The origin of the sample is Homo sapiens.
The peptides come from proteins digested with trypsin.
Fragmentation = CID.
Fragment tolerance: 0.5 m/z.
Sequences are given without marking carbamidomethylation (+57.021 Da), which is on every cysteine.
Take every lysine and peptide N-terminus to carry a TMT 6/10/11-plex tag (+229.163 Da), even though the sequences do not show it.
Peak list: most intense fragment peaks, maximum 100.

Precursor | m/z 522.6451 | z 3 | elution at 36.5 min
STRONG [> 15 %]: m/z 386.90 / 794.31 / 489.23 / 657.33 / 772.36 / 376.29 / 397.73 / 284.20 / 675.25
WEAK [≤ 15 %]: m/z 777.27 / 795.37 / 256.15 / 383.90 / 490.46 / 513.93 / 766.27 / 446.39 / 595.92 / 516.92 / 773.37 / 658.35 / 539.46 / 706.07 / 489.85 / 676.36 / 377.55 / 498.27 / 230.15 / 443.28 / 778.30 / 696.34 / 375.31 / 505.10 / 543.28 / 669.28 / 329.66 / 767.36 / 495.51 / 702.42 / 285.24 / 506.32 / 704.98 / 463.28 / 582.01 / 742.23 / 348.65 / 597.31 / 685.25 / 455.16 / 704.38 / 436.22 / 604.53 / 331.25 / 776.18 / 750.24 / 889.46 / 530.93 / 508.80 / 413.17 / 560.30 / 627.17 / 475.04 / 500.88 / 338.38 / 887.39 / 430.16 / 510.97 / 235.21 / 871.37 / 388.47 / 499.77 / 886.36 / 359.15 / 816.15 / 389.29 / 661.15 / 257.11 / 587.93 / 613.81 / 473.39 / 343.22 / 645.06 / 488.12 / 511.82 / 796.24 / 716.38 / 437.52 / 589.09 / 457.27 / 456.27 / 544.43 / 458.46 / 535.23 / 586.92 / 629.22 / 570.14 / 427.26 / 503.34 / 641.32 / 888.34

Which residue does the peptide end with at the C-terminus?
It is lysine (K).

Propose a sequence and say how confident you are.
EALNHPWLK (99%)

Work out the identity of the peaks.
y1 (376.29), y4(2+) (386.90), b5(2+) (397.73), y2 (489.23), b7(2+) (539.46), b3 (543.28), b3 13C (544.43), b4 or y3-H2O (657.33), y3 (675.25), y3 13C (676.36), y4 (772.36), y4 13C (773.37), b5-NH3 (777.27), b5-NH3 13C (778.30), b5 (794.31), b5 13C (795.37)

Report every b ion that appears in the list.
b3, b5 and b7.

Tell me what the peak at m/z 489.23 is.
The signal at m/z 489.23 is annotated y2: the last 2 residues (LK), charge 1+.